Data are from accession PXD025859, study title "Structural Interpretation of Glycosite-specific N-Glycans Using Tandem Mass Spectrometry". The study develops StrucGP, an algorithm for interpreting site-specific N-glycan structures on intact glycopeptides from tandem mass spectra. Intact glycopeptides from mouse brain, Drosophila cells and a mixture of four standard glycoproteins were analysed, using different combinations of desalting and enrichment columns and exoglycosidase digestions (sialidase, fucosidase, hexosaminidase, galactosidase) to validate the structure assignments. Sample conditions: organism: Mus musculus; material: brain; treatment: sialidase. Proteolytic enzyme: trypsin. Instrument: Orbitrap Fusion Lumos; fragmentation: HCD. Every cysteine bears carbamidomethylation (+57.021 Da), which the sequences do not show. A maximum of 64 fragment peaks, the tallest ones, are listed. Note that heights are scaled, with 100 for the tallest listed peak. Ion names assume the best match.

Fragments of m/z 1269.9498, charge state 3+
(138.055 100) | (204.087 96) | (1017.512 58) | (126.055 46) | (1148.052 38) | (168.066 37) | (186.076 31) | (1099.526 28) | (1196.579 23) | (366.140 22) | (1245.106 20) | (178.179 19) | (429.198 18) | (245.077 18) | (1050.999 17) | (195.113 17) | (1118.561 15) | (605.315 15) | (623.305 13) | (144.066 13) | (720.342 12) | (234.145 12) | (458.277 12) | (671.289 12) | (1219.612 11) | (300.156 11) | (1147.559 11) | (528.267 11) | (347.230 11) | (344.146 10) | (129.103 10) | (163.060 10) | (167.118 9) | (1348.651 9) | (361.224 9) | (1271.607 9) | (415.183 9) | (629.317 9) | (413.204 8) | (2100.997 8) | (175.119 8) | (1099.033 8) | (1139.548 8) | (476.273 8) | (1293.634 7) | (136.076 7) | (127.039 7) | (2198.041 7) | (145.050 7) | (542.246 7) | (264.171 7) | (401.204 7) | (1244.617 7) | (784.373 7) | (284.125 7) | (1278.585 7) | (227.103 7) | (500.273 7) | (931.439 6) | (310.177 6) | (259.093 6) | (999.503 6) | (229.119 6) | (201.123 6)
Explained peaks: 234.145 is y2 +SK; 347.230 is y3 +L; 476.273 is y4 +E; 605.315 is y5 +E; 720.342 is y6 +D; 1017.512 is y9 +PSL; 1118.561 is y10 +T; 1219.612 is y11 +T; 1348.651 is y12 +E; 2100.997 is y19; 1050.999 is y19(2+); 2198.041 is y20 +P; 1099.526 is y20(2+); 1148.052 is y21(2+) +P; 1196.579 is y22(2+) +P; 1245.106 is y23(2+) +P; 1293.634 is y24(2+) +P; 300.156 is b3 +ALD; 429.198 is b4 +E; 528.267 is b5 +V; 629.317 is b6 +T; 931.439 is b9 +SSQ; 129.103 is y1-H2O; 999.503 is y9-H2O; 1139.548 is y21-NH3(2+); 167.118 is b2-H2O; 401.204 is a4; 500.273 is a5; 344.146 is internal DEV; 413.204 is internal PSLD; 542.246 is internal PSLDE; 671.289 is internal PSLDEE
Putative IDs:
* ALDEVTSSQPPPPPPPPPPTQ(deam)EAQETTPSLDEELSK (confidence 50%)
* ALDEVTSSQPPPPPPPPPPTQEAQ(deam)ETTPSLDEELSK (confidence 40%)
The doubt is over which residue is modified.
Organism: Mus musculus | Observed mass: 3806.828 Da